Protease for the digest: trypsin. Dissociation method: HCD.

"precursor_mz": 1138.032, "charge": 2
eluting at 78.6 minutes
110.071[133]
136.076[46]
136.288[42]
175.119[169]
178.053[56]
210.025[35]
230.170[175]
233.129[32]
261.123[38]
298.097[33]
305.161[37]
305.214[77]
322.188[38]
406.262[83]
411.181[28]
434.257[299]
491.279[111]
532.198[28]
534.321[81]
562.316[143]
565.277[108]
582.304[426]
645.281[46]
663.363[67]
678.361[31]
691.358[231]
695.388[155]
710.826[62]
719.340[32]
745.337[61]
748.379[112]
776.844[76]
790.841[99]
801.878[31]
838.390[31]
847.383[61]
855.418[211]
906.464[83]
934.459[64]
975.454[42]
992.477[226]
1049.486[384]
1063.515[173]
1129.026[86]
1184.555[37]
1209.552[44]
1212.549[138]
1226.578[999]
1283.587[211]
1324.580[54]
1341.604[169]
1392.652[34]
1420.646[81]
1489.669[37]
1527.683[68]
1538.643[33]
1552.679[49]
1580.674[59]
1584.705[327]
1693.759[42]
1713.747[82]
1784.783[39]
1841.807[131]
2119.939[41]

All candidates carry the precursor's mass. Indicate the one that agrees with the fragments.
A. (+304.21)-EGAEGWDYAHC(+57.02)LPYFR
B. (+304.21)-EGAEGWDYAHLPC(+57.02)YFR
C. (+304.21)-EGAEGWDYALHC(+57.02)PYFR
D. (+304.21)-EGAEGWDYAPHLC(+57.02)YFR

A; (+304.21)-EGAEGWDYAHC(+57.02)LPYFR. b and y ions matched in the spectrum: 29 for A, 24 for B, 23 for C and 21 for D.

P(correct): 99%
Peak identities:
y9+: 1226.578
y4+: 582.304
b7+: 1049.486
y12+: 1584.705
b1+: 434.257
b4+: 691.358
y7+: 992.477
b9+: 1283.587
y6+: 855.418
y8+: 1063.515
y10+: 1341.604
y1+: 175.119
y5+: 695.388
b3+: 562.316
b8+: 1212.549
imm. H: 110.071
y15+: 1841.807
b5+: 748.379
b2+: 491.279
y4-NH3+: 565.277
b11++: 790.841
parent-H2O++: 1129.026
a6+: 906.464
a1+: 406.262
y13+: 1713.747
a3+: 534.321
b10+: 1420.646
tag ion: 305.214
y11+: 1527.683
a4+: 663.363
b6+: 934.459
b10++: 710.826
b12++: 847.383
b11+: 1580.674
y10-NH3+: 1324.580
a11+: 1552.679
imm. Y: 136.076
y9-NH3+: 1209.552
y7-NH3+: 975.454
b12+: 1693.759
y14+: 1784.783
internal-PY: 261.123
y2+: 322.188
a8+: 1184.555
y2-NH3+: 305.161
a10+: 1392.652
internal-HC(+57.02): 298.097
internal-PY-CO: 233.129
y6-NH3+: 838.390
y5-NH3+: 678.361
internal-HC(+57.02)L: 411.181
internal-YAHC(+57.02): 532.198